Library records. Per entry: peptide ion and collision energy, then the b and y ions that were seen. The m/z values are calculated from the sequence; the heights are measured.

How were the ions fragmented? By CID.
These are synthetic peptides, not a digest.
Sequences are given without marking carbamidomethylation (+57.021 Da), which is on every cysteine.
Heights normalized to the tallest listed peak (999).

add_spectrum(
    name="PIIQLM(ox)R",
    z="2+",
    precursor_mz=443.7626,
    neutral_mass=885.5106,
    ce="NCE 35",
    mass=np.array([175.119, 211.144, 322.154, 324.228, 338.694, 395.236, 435.238, 452.287, 563.297, 565.371, 676.381, 712.406, 789.465]),
    ab=np.array([30, 300, 70, 80, 30, 20, 210, 30, 260, 30, 999, 30, 80]),
    ion=["y1", "b2", "y2", "b3", "y5(2+)", "y6(2+)", "y3", "b4", "y4", "b5", "y5", "b6", "y6"]
)

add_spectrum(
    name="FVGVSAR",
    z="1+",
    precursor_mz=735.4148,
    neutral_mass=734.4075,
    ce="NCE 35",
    mass=np.array([246.156, 247.144, 304.166, 333.188, 403.234, 432.257, 489.278, 490.266, 561.303, 588.346]),
    ab=np.array([163, 581, 999, 347, 449, 153, 367, 367, 693, 265]),
    ion=["y2", "b2", "b3", "y3", "b4", "y4", "y5", "b5", "b6", "y6"]
)

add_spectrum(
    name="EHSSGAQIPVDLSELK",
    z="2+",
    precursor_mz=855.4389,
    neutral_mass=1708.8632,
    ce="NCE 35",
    mass=np.array([267.109, 476.271, 498.194, 569.231, 589.356, 661.323, 678.872, 697.290, 704.383, 722.388, 725.844, 782.386, 790.918, 803.451, 810.374, 900.504, 1006.495, 1013.588, 1121.522, 1141.646, 1212.683, 1234.606, 1269.705, 1321.638, 1356.737, 1443.769, 1450.681, 1563.765]),
    ab=np.array([30, 50, 20, 60, 140, 20, 160, 120, 70, 30, 40, 80, 60, 30, 430, 999, 30, 210, 60, 90, 60, 40, 70, 20, 100, 180, 30, 30]),
    ion=["b2", "y4", "b5", "b6", "y5", "b13(2+)", "y13(2+)", "b7", "y6", "y14(2+)", "b14(2+)", "b15(2+)", "y15(2+)", "y7", "b8", "y8", "b10", "y9", "b11", "y10", "y11", "b12", "y12", "b13", "y13", "y14", "b14", "b15"]
)

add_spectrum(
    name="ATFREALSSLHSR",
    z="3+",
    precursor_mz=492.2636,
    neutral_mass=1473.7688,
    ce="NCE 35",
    mass=np.array([173.092, 175.119, 200.109, 256.651, 262.151, 300.167, 303.156, 338.674, 343.683, 395.216, 399.210, 400.225, 435.743, 438.732, 476.262, 512.294, 538.790, 578.315, 599.326, 605.304, 607.320, 650.836, 651.849, 676.341, 686.358, 702.373, 789.425, 799.442, 876.457, 963.489, 1076.573]),
    ab=np.array([64, 145, 161, 81, 226, 193, 32, 64, 451, 226, 999, 290, 129, 113, 97, 306, 32, 48, 500, 97, 177, 161, 774, 370, 693, 81, 403, 48, 113, 177, 113]),
    ion=["b2", "y1", "y3(2+)", "y4(2+)", "y2", "y5(2+)", "b5(2+)", "b6(2+)", "y6(2+)", "b7(2+)", "y3", "y7(2+)", "y8(2+)", "b8(2+)", "b4", "y4", "b10(2+)", "y10(2+)", "y5", "b5", "b11(2+)", "b12(2+)", "y11(2+)", "b6", "y6", "y12(2+)", "b7", "y7", "b8", "b9", "b10"]
)

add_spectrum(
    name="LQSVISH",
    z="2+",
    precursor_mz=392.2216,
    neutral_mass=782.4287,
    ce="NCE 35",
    mass=np.array([156.077, 243.109, 329.182, 335.680, 356.193, 428.250, 455.261, 541.334, 542.293, 628.366, 670.352]),
    ab=np.array([999, 277, 61, 599, 277, 184, 538, 169, 46, 446, 138]),
    ion=["y1", "y2", "b3", "y6(2+)", "y3", "b4", "y4", "b5", "y5", "b6", "y6"]
)

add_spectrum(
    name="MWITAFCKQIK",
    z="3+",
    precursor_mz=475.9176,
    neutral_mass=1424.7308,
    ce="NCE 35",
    mass=np.array([318.127, 412.228, 431.211, 447.747, 498.271, 554.813, 640.320, 647.852]),
    ab=np.array([230, 20, 30, 30, 120, 999, 10, 669]),
    ion=["b2", "y6(2+)", "b3", "y7(2+)", "y8(2+)", "y9(2+)", "b10(2+)", "y10(2+)"]
)

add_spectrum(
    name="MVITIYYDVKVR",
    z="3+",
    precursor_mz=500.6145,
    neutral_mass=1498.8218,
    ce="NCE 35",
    mass=np.array([231.116, 251.179, 344.200, 390.224, 445.248, 471.756, 528.298, 558.332, 578.822, 616.378, 635.364, 663.362, 684.898]),
    ab=np.array([160, 20, 40, 20, 30, 150, 110, 10, 260, 10, 999, 20, 260]),
    ion=["b2", "y4(2+)", "b3", "y6(2+)", "b4", "y7(2+)", "y8(2+)", "b5", "y9(2+)", "y5", "y10(2+)", "b11(2+)", "y11(2+)"]
)

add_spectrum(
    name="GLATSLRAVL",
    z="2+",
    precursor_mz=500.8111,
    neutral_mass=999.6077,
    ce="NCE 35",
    mass=np.array([171.113, 231.170, 242.150, 302.207, 343.198, 385.730, 415.758, 430.230, 435.264, 458.309, 472.300, 543.314, 571.393, 658.425, 699.415, 759.472, 770.452, 830.509, 869.520]),
    ab=np.array([30, 20, 30, 10, 30, 60, 50, 20, 999, 50, 10, 20, 60, 70, 50, 70, 100, 60, 220]),
    ion=["b2", "y2", "b3", "y3", "b4", "b8(2+)", "y8(2+)", "b5", "b9(2+)", "y4", "y9(2+)", "b6", "y5", "y6", "b7", "y7", "b8", "y8", "b9"]
)